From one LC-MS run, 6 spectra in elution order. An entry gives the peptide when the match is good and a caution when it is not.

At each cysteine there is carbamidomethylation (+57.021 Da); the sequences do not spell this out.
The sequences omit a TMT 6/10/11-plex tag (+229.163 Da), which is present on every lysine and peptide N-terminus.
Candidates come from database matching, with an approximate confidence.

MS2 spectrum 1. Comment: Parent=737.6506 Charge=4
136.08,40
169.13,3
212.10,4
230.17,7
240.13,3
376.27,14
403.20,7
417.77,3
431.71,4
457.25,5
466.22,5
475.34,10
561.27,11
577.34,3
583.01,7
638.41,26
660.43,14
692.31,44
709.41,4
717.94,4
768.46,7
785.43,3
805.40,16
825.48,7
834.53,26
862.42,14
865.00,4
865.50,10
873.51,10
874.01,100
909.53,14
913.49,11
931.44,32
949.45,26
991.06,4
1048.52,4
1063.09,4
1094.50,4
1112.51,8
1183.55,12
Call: SDEMIGSYAP(ox)NTDKQPVYVK picked at isotope +2 - 0.90
Modifications: oxidation on P10
Calculated monoisotopic mass: 2944.5461 Da
Interpreted peaks:
136.08,40 [Y immonium]
169.13,3 [?]
212.10,4 [?]
230.17,7 [cleaved tag]
240.13,3 [?]
376.27,14 [y1]
403.20,7 [?]
417.77,3 [y5^2+]
431.71,4 [?]
457.25,5 [?]
466.22,5 [?]
475.34,10 [y2]
561.27,11 [b3]
577.34,3 [?]
583.01,7 [?]
638.41,26 [y3]
660.43,14 [y7^2+]
692.31,44 [b4]
709.41,4 [?]
717.94,4 [y8^2+]
768.46,7 [y9^2+]
785.43,3 [?]
805.40,16 [b5]
825.48,7 [y10^2+]
834.53,26 [y5]
862.42,14 [b6]
865.00,4 [?]
865.50,10 [?]
873.51,10 [?]
874.01,100 [?]
909.53,14 [?]
913.49,11 [?]
931.44,32 [b7-H2O]
949.45,26 [b7]
991.06,4 [?]
1048.52,4 [?]
1063.09,4 [?]
1094.50,4 [b8-H2O]
1112.51,8 [b8]
1183.55,12 [b9]

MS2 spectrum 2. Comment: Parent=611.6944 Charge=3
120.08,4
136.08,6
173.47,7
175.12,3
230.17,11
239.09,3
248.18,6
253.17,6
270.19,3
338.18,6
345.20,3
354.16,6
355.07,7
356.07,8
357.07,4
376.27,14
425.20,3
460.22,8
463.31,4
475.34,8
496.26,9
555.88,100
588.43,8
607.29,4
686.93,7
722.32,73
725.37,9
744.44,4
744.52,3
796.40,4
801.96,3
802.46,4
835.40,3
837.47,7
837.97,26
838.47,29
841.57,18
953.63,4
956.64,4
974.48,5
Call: DN(deam)FDLRPGVIVK picked at isotope +1 - 0.90
Modifications: deamidation on N2
Calculated monoisotopic mass: 1831.0609 Da
Interpreted peaks:
120.08,4 [F immonium]
136.08,6 [?]
173.47,7 [?]
175.12,3 [?]
230.17,11 [cleaved tag]
239.09,3 [?]
248.18,6 [?]
253.17,6 [?]
270.19,3 [int LR]
338.18,6 [?]
345.20,3 [b1]
354.16,6 [?]
355.07,7 [?]
356.07,8 [?]
357.07,4 [?]
376.27,14 [y1]
425.20,3 [?]
460.22,8 [b2]
463.31,4 [?]
475.34,8 [y2]
496.26,9 [b6^2+]
555.88,100 [y8^2+]
588.43,8 [y3]
607.29,4 [b3]
686.93,7 [y10^2+]
722.32,73 [b4]
725.37,9 [?]
744.44,4 [y11^2+]
744.52,3 [y5]
796.40,4 [?]
801.96,3 [?]
802.46,4 [?]
835.40,3 [b5]
837.47,7 [?]
837.97,26 [?]
838.47,29 [?]
841.57,18 [y6]
953.63,4 [?]
956.64,4 [?]
974.48,5 [b6-NH3]

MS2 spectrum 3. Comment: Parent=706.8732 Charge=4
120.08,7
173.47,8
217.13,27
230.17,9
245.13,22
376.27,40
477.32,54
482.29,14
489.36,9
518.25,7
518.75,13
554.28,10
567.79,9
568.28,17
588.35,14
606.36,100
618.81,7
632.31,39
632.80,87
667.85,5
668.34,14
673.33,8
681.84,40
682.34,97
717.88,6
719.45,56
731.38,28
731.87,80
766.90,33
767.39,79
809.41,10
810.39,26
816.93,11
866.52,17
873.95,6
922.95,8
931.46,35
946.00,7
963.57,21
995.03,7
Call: N(deam)AQEHPEVEVVAVNDPFIETK - 0.80; NAQ(deam)EHPEVEVVAVNDPFIETK - 0.15
Interpreted peaks for the first candidate:
120.08,7 [F immonium]
173.47,8 [?]
217.13,27 [int PF-CO]
230.17,9 [cleaved tag]
245.13,22 [int PF]
376.27,40 [y1]
477.32,54 [y2]
482.29,14 [y6^2+]
489.36,9 [?]
518.25,7 [?]
518.75,13 [b7^2+]
554.28,10 [int PEVEV]
567.79,9 [?]
568.28,17 [b8^2+]
588.35,14 [y3-H2O]
606.36,100 [y3]
618.81,7 [?]
632.31,39 [?]
632.80,87 [b9^2+]
667.85,5 [?]
668.34,14 [?]
673.33,8 [b4]
681.84,40 [?]
682.34,97 [b10^2+]
717.88,6 [?]
719.45,56 [y4]
731.38,28 [?]
731.87,80 [b11^2+]
766.90,33 [?]
767.39,79 [b12^2+]
809.41,10 [?]
810.39,26 [b5]
816.93,11 [b13^2+]
866.52,17 [y5]
873.95,6 [b14^2+]
922.95,8 [b15-NH3^2+]
931.46,35 [b15^2+]
946.00,7 [?]
963.57,21 [y6]
995.03,7 [?]

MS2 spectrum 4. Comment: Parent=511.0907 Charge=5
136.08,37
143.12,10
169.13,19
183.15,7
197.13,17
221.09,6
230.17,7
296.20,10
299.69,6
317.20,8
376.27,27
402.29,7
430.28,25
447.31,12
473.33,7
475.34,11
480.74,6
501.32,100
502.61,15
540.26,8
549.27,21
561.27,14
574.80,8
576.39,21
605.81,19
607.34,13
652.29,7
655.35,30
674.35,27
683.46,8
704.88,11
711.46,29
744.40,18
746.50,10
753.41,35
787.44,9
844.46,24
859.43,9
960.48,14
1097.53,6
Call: SIAPLYGIPVVLHTDHCAK picked at isotope +2 - 0.99
Modifications: only the fixed ones
Calculated monoisotopic mass: 2548.4241 Da
Interpreted peaks:
136.08,37 [Y immonium]
143.12,10 [?]
169.13,19 [int PV-CO]
183.15,7 [?]
197.13,17 [int PV]
221.09,6 [int YG]
230.17,7 [cleaved tag]
296.20,10 [int PVV]
299.69,6 [?]
317.20,8 [b1]
376.27,27 [y1]
402.29,7 [a2]
430.28,25 [b2]
447.31,12 [y2]
473.33,7 [a3]
475.34,11 [?]
480.74,6 [y6^2+]
501.32,100 [b3]
502.61,15 [y11^3+]
540.26,8 [y7-H2O^2+]
549.27,21 [y7^2+]
561.27,14 [?]
574.80,8 [?]
576.39,21 [?]
605.81,19 [y8^2+]
607.34,13 [y3]
652.29,7 [?]
655.35,30 [y9^2+]
674.35,27 [?]
683.46,8 [a5]
704.88,11 [y10^2+]
711.46,29 [b5]
744.40,18 [y4]
746.50,10 [?]
753.41,35 [y11^2+]
787.44,9 [?]
844.46,24 [?]
859.43,9 [y5]
960.48,14 [y6]
1097.53,6 [y7]

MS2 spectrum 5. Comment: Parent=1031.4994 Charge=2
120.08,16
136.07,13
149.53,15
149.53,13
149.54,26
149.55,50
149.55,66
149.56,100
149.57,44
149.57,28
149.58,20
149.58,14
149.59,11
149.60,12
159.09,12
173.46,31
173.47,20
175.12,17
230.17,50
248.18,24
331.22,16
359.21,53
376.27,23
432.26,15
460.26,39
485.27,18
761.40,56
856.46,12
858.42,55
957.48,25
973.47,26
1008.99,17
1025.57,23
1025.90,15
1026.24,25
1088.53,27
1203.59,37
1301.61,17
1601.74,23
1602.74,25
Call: ETPWDVMPDLYFYR picked at isotope +1 - 0.99
Modifications: only the fixed ones
Calculated monoisotopic mass: 2059.9916 Da
Interpreted peaks:
120.08,16 [F immonium]
136.07,13 [Y immonium]
149.53,15 [?]
149.53,13 [?]
149.54,26 [?]
149.55,50 [?]
149.55,66 [?]
149.56,100 [?]
149.57,44 [?]
149.57,28 [?]
149.58,20 [?]
149.58,14 [?]
149.59,11 [?]
149.60,12 [?]
159.09,12 [W immonium]
173.46,31 [?]
173.47,20 [?]
175.12,17 [y1]
230.17,50 [cleaved tag]
248.18,24 [?]
331.22,16 [a1]
359.21,53 [b1]
376.27,23 [?]
432.26,15 [a2]
460.26,39 [b2]
485.27,18 [?]
761.40,56 [y5]
856.46,12 [?]
858.42,55 [b5]
957.48,25 [b6]
973.47,26 [y7]
1008.99,17 [?]
1025.57,23 [?]
1025.90,15 [?]
1026.24,25 [?]
1088.53,27 [b7]
1203.59,37 [y9]
1301.61,17 [?]
1601.74,23 [y12]
1602.74,25 [y12 isotope]

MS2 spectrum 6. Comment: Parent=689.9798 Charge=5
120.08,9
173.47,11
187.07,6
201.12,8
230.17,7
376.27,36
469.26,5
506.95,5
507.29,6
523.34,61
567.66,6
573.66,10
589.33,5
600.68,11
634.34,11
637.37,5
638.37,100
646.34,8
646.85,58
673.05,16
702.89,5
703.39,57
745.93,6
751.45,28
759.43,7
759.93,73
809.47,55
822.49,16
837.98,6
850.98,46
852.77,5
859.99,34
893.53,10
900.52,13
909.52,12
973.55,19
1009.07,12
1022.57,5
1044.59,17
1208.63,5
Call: AAFDEGKDLLVTVQAAM(ox)GEEAAIDFK picked at isotope +3 - 0.90
Modifications: oxidation on M17
Calculated monoisotopic mass: 3441.8310 Da
Interpreted peaks:
120.08,9 [F immonium]
173.47,11 [?]
187.07,6 [int EG]
201.12,8 [int VT]
230.17,7 [cleaved tag]
376.27,36 [y1]
469.26,5 [?]
506.95,5 [?]
507.29,6 [?]
523.34,61 [y2]
567.66,6 [?]
573.66,10 [?]
589.33,5 [b7^2+]
600.68,11 [?]
634.34,11 [b4]
637.37,5 [?]
638.37,100 [y3]
646.34,8 [?]
646.85,58 [b8^2+]
673.05,16 [?]
702.89,5 [?]
703.39,57 [b9^2+]
745.93,6 [?]
751.45,28 [y4]
759.43,7 [?]
759.93,73 [b10^2+]
809.47,55 [b11^2+]
822.49,16 [y5]
837.98,6 [?]
850.98,46 [b12-H2O^2+]
852.77,5 [?]
859.99,34 [b12^2+]
893.53,10 [y6]
900.52,13 [b13-H2O^2+]
909.52,12 [b13^2+]
973.55,19 [b14^2+]
1009.07,12 [b15^2+]
1022.57,5 [y7]
1044.59,17 [b16^2+]
1208.63,5 [y9]

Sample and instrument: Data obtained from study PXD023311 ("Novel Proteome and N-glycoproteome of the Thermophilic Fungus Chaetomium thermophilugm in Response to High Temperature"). The analysed material came from Thermochaetoides thermophila. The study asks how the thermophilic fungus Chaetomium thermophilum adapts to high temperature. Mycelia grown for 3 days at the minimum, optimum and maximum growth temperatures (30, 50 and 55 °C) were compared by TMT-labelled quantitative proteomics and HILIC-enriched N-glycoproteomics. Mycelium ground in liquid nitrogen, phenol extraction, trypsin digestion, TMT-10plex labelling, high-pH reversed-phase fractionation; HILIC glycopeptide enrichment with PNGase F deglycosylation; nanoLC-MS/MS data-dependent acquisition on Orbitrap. Recorded for this sample: strain: CGMCC 3.17990; material: mycelium; medium: CCM medium; time: 3 days growth; temperature: 30, 50 and 55 °C mixed in one TMT set; fraction: 3. Proteolysis was carried out with trypsin. Instrument used: Q Exactive Plus. Fragmentation used: HCD.